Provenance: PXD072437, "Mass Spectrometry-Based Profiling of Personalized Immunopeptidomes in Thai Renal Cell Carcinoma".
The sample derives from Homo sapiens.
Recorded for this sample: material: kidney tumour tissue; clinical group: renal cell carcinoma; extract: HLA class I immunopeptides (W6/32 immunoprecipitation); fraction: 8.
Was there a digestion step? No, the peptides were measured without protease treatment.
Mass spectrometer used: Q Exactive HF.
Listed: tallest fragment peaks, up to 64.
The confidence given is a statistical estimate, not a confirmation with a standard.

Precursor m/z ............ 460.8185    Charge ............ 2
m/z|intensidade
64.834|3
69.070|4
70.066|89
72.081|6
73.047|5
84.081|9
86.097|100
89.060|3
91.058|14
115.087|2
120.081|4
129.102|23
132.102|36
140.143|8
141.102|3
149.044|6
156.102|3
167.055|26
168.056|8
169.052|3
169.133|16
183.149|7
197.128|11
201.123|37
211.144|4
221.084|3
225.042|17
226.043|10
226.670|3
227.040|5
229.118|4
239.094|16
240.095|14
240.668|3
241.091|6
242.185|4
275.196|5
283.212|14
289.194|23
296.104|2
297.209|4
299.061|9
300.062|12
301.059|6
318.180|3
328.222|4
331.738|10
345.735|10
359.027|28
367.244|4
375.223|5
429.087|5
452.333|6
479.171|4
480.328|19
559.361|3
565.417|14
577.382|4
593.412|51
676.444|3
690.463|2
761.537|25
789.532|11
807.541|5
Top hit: IPRLIPVI (prob. 75%) / LPRLIPVL (prob. 25%)
The I/L forms fit the peaks equally well.
What each peak is for the leading candidate:
- 86.10: immonium L/I
- 70.07: immonium P
- 593.41: b5
- 132.10: y1
- 761.54: a7
- 480.33: b4
- 169.13: int(PV-CO)
- 565.42: a5
- 197.13: int(PV)
- 789.53: b7
- 345.74: b6²⁺
- 183.15: a2
- 452.33: a4
- 72.08: immonium V
- 807.54: y7
- 577.38: int(PRLIP)
- 211.14: b2
- 367.24: b3
- 328.22: y3
- 297.21: b5²⁺
- 240.67: b4²⁺
- 676.44: int(PRLIPV)
- 690.46: b6